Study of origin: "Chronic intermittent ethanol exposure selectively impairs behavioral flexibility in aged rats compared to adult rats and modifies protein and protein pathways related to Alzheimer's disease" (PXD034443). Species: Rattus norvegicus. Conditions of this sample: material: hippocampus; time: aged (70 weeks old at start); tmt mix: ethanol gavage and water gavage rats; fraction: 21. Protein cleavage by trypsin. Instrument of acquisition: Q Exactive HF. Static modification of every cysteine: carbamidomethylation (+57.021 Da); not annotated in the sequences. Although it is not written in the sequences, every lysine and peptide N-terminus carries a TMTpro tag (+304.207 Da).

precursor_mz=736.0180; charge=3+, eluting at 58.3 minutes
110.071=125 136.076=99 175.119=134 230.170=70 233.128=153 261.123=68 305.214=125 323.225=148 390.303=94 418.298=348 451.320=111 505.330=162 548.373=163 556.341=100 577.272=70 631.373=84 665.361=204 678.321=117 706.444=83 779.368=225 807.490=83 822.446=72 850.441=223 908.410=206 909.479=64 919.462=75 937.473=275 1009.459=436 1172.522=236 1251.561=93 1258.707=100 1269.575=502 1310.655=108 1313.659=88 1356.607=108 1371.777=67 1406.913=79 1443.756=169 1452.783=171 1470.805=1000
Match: LSCGQSPYTETTSWER (0.99)
PTMs: only the fixed ones
Calculated mass: 2205.0333 Da
Protein: RAS protein activator like 2 (Rasal2, A0A8I6ABU3)
Observed mass: 2205.032 Da
Order taken from the database: G4-Q5, S13-E15
Identified fragments:
y1: 175.119
y4: 577.272
y5: 678.321
y6: 779.368
y7: 908.410
y8: 1009.459
y9: 1172.522
y10: 1269.575
y11: 1356.607
b1: 418.298
b2: 505.330
b3: 665.361
b5: 850.441
b6: 937.473
y10-H2O: 1251.561
b6-H2O: 919.462
a1: 390.303
a5: 822.446
a6: 909.479
int PY-CO: 233.128
int PY: 261.123
immonium Y: 136.076
tag ion: 305.214